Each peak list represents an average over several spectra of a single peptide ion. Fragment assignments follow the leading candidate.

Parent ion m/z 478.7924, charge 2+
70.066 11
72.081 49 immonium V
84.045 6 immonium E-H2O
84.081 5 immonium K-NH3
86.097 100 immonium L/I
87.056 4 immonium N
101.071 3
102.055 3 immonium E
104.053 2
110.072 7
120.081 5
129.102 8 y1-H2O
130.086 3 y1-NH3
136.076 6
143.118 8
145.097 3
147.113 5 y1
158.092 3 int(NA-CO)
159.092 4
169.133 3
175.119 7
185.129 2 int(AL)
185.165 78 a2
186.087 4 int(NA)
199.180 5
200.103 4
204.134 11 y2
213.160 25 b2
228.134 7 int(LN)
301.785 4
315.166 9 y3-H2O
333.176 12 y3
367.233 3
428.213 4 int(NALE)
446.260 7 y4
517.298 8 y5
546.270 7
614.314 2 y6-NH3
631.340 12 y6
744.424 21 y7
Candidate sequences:
1) VILNALEGK [0.99]
Chemical formula: C43H77N11O13 | Monoisotopic mass: 955.5702 Da | Explained intensity: 82% | Source protein: dTDP-glucose 4,6-dehydratase 1 (rfbB, P37759) | Order not shown by the fragments: V1-I2

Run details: Sample: Escherichia coli. Method used for fragmentation: HCD.